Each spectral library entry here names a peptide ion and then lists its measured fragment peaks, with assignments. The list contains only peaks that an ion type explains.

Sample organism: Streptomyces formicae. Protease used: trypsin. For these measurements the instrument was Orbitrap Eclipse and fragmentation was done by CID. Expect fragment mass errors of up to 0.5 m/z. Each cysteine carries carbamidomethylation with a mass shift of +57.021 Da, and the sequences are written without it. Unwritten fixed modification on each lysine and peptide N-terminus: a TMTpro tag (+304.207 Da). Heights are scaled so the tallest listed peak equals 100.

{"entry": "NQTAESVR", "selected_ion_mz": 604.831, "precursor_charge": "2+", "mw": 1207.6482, "masses": [361.18, 595.80, 719.40, 848.44, 935.44, 1016.50, 1034.55], "heights": [34.8, 100.0, 13.3, 54.6, 14.7, 12.6, 14.2], "annotation": ["y3+", "parent-H2O++", "b4+", "b5+", "b6+", "b7-H2O+", "b7+"]}
ID confidence: very high, 99%

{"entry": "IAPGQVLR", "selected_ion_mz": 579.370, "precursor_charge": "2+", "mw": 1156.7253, "masses": [390.31, 418.36, 489.36, 558.48, 570.44, 643.32, 669.44, 740.51, 771.48, 853.53, 870.60, 983.61], "heights": [21.2, 66.4, 65.6, 21.0, 78.4, 12.3, 46.3, 100.0, 26.5, 13.4, 30.2, 38.8], "annotation": ["a1+", "b1+", "b2+", "a3+", "parent-H2O++", "b4+", "y6+", "y7+", "b5+", "b6-NH3+", "b6+", "b7+"]}
ID confidence: very high, 99%

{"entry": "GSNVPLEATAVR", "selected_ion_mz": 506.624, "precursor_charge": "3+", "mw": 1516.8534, "masses": [175.06, 345.07, 419.74, 428.70, 436.78, 446.29, 517.25, 536.81, 563.28, 587.43, 613.88, 646.39, 662.35, 663.18, 672.38, 838.48, 855.47, 856.49, 857.42], "heights": [6.3, 9.6, 17.6, 100.0, 15.6, 20.8, 13.5, 12.4, 31.6, 18.0, 11.1, 11.5, 74.8, 8.1, 10.3, 10.3, 20.3, 68.4, 30.9], "annotation": ["y1+", "y3+", "y8-H2O++", "y8++", "b6++", "y4+", "y5+", "b8++", "b3+", "b9++", "b10-H2O++", "y6+", "b4+", "b4+ isotope", "b11++", "y8-H2O+", "b6-NH3+", "y8+", "y8+ isotope"]}
ID confidence: very high, 99%

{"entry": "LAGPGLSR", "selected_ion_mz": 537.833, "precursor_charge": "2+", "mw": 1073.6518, "masses": [390.27, 418.29, 489.40, 528.98, 546.40, 586.39, 657.35, 700.43, 813.55, 900.52], "heights": [7.4, 34.8, 27.6, 100.0, 13.4, 19.7, 39.7, 12.4, 19.9, 18.1], "annotation": ["a1+", "b1+", "b2+", "parent-H2O++", "b3+", "y6+", "y7+", "b5+", "b6+", "b7+"]}
ID confidence: very high, 99%